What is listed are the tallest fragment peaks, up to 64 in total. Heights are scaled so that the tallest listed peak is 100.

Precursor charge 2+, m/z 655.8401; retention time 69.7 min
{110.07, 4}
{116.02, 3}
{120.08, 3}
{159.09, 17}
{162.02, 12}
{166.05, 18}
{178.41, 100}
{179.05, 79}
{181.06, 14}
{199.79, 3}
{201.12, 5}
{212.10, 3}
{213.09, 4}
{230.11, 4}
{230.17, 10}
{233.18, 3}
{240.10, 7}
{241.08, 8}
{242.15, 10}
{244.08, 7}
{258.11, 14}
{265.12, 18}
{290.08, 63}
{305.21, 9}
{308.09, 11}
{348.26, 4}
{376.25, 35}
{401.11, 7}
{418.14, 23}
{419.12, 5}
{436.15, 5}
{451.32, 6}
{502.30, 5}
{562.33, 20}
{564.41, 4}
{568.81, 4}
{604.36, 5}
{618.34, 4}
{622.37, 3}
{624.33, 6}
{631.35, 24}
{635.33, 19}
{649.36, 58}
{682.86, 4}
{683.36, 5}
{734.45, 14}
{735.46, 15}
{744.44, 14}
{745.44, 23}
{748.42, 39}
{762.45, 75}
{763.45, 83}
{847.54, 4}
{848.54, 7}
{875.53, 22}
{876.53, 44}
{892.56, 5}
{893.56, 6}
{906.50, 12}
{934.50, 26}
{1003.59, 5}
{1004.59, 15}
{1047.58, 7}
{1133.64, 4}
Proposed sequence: [+304.2071]-AWSLLQEC[+57.0215], 99%
Modified residues: a TMTpro tag on the N-terminus and carbamidomethylation on C8; Error: -0.4 ppm; Explained intensity: 48%; Bonds covered: 7 of 7; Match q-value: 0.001; Taxon: Homo sapiens; Measured neutral mass: 1309.666 Da
Fragment matches: {"179.05": "y1", "308.09": "y2", "436.15": "y3", "376.25": "b1", "562.33": "b2", "649.36": "b3", "762.45": "b4", "875.53": "b5", "1003.59": "b6", "290.08": "y2-H2O", "418.14": "y3-H2O", "419.12": "y3-NH3", "631.35": "b3-H2O", "744.44": "b4-H2O", "348.26": "a1", "734.45": "a4", "847.54": "a5", "201.12": "SL internal", "230.11": "QE-CO internal", "240.10": "QE-H2O internal", "242.15": "LQ internal", "258.11": "QE internal", "159.09": "immonium W", "305.21": "whole tag"}

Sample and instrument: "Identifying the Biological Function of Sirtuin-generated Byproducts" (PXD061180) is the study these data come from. Source species: Homo sapiens. Sample conditions: strain: HCT116; material: cell lysate; extract: soluble fraction after 48-58 °C heat gradient; multiplexed treatments: water control, O-acetyl-ADP-ribose, ADP-ribose, nicotinamide, NAD, AMP (1 mM each). Digestion of the proteins employed trypsin. These are HCD spectra acquired on Orbitrap Fusion Lumos.